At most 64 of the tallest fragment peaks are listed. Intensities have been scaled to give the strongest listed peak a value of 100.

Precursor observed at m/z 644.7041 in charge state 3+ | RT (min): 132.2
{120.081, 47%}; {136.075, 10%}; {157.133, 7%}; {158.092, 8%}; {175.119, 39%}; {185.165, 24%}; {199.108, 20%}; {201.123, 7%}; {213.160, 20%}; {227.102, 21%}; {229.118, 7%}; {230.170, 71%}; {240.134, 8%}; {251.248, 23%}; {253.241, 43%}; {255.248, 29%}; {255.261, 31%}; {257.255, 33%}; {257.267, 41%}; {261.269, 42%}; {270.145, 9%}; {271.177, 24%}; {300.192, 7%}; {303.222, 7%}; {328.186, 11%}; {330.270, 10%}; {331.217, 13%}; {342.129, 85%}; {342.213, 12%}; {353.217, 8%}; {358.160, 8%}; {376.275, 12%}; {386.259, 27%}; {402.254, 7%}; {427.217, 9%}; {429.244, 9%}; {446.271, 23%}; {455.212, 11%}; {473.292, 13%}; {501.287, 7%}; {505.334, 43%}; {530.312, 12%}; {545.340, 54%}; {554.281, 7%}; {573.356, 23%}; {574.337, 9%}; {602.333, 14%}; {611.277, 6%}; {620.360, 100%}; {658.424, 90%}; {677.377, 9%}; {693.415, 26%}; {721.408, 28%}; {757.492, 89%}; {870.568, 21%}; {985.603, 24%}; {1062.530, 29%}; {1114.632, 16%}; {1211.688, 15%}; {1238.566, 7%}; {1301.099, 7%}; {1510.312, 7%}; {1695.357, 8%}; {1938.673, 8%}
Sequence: FK[TMT6plex]DTPEDIVIVSALR - almost certain
PTMs: a TMT 6/10/11-plex tag on K2; Calculated mass: 1931.0931 Da; Precursor mass error: -1.3 ppm; Explained intensity: 67%; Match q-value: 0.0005; Order not shown by the fragments: F1-K2, P5-E6, S12-L14
What each peak is:
620.360 b3
658.424 y6
757.492 y7
342.129 internal PED
230.170 tag ion
545.340 y5
120.081 Imm-F
505.334 b2
175.119 y1
1062.530 b7
721.408 b4
693.415 a4
985.603 y9
185.165 internal IV-28
271.177 y2-17
446.271 y4
227.102 internal PE
870.568 y8
213.160 internal IV
199.108 internal TP
1211.688 y11
473.292 internal K[TMT6plex]D
342.213 y3-17
455.212 internal PEDI
328.186 internal DIV
429.244 y4-17
574.337 internal K[TMT6plex]DT
158.092 y1-17
358.160 internal EDI
201.123 internal DI-28
300.192 internal IVS
554.281 internal PEDIV
229.118 internal DI

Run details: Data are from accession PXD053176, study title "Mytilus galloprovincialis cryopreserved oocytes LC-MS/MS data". This sample is of Mytilus galloprovincialis origin. Conditions of this sample: material: oocytes; multiplexed conditions: seawater control, DMSO 1.5 M, ethylene glycol 1.5 M, each cryoprotectant with flash freezing or monitored slow freezing; fraction: 4. Peptides were generated by digestion with trypsin. Instrument used: LTQ Orbitrap Elite.